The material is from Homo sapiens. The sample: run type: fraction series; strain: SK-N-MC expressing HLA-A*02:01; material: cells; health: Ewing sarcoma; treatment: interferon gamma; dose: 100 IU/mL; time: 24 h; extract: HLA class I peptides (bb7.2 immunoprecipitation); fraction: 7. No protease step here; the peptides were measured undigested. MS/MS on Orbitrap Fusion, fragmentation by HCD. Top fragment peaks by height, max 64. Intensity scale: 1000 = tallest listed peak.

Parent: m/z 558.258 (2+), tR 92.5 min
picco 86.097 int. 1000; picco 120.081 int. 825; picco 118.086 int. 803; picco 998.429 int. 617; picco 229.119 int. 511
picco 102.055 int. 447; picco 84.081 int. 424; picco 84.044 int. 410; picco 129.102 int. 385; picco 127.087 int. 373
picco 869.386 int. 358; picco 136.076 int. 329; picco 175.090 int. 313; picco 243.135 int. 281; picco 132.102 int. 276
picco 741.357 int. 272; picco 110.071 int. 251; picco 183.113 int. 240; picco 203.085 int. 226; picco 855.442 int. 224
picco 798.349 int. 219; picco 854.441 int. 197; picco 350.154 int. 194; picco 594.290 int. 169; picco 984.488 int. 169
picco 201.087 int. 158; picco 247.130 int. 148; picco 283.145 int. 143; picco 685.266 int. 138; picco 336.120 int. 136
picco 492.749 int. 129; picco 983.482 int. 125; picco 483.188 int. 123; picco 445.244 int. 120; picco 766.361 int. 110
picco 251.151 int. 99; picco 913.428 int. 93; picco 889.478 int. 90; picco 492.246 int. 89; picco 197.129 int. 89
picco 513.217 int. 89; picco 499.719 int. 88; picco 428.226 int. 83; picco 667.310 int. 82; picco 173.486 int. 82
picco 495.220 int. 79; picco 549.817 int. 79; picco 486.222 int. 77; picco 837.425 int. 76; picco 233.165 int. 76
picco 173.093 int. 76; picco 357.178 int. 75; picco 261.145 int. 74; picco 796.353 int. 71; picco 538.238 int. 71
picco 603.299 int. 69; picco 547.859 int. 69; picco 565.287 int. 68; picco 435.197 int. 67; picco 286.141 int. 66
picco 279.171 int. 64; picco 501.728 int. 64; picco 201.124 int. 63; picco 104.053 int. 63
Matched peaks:
y1 118.086
y2 247.130
y6 603.299
y7 766.361
y8 913.428
b2 203.085
b3 350.154
b4 513.217
b6 685.266
b7 798.349
b8 869.386
b9 998.429
y2-H2O 229.119
a2 175.090
int AE-CO 173.093
int AE 201.087
int GDL 286.141
int YGD 336.120
int GDLA 357.178
int FYGD 483.188
imm E-H2O 84.044
imm L/I 86.097
imm E 102.055
imm M 104.053
imm F 120.081
imm Y 136.076
Best match: AMFYGDLAEV - 99%
Mods: none | Chemical formula: C51H74N10O16S | Calculated mass: 1114.5005 Da | Source protein: BTB/POZ domain-containing protein 6 (BTBD6, Q96KE9) | Location: 167-176 | Order not shown by the fragments: A1-M2, G5-D6